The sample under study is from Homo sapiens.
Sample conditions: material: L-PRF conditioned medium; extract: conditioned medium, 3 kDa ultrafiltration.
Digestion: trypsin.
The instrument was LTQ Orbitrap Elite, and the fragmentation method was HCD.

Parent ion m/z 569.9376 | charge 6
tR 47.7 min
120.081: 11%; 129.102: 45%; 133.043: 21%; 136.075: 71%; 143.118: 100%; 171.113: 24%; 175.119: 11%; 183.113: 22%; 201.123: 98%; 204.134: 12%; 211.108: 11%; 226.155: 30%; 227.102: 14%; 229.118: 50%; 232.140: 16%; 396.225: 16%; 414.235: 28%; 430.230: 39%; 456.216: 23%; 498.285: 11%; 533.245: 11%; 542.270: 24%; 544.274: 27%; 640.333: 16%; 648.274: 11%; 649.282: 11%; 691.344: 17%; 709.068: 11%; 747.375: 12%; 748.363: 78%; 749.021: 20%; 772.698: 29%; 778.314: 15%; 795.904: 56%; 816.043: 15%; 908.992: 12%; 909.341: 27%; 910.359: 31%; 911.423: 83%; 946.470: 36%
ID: AVGDKLPEC[+57.0215]EADD[-18.0106]GC[+57.0215]PKPPEIAHGYVEHSVR
Posterior probability: 0.10
Also possible: AVGD[-18.0106]KLPEC[+57.0215]EADDGC[+57.0215]PKPPEIAHGYVEHSVR, 0.10; AVGDKLPEC[+57.0215]EAD[-18.0106]DGC[+57.0215]PKPPEIAHGYVEHSVR, 0.10; AVGDKLPE[-18.0106]C[+57.0215]EADDGC[+57.0215]PKPPEIAHGYVEHSVR, 0.05
These differ only in where the modification sits.
Fragment annotation for the leading candidate:
133.04	Imm-C(cam)
136.08	Imm-Y
143.12	a2
171.11	b2
175.12	y1
414.24	int GDKL
542.27	y9++
747.38	y13++
749.02	y20+++
772.70	y21+++
795.90	y14++
946.47	y8